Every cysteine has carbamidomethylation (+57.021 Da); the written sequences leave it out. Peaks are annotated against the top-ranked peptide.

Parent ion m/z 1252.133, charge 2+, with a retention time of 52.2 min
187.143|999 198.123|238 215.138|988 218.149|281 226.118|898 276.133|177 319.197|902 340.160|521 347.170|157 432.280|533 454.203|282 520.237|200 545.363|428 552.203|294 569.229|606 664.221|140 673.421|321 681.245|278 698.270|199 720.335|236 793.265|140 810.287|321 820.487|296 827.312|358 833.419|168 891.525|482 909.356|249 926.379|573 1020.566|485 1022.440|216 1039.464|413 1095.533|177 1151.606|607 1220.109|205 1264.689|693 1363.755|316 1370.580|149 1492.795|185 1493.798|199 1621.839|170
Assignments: {"y2": 218.149, "y3": 319.197, "y4": 432.280, "y5": 545.363, "y6": 673.421, "y7": 820.487, "y8": 891.525, "y9": 1020.566, "y10": 1151.606, "y11": 1264.689, "y12": 1363.755, "y13": 1492.795, "y14": 1621.839, "y19^2": 1095.533, "b2": 215.138, "a2": 187.143, "internal-PQ-CO": 198.123, "internal-PQ": 226.118, "internal-FQ": 276.133, "internal-PQN": 340.160, "internal-AFQ": 347.170, "internal-PQNN": 454.203, "internal-PQNND": 569.229, "internal-PQNNDE": 698.270, "y13 13C": 1493.798}
Candidate peptides:
#1 TIVPQNNDEEVLMEAFQLITAK - 0.99
Mods: none
Bond coverage: 15 of 21
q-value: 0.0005
Protein: Ribosome-binding ATPase YchF (ychF, A5FH20)
Residues: 178-199
Precursor neutral mass: 2502.251 Da
Order not shown by the fragments: T1-I2, P4-D8, A21-K22

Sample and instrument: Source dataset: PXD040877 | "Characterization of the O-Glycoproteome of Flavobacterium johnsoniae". Sample from Flavobacterium johnsoniae UW101. Experimental condition: strain: UW101; material: soluble fraction; extract: SDS-PAGE gel bands, trypsin digest. enzyme=trypsin. These spectra were measured on Orbitrap Fusion Lumos.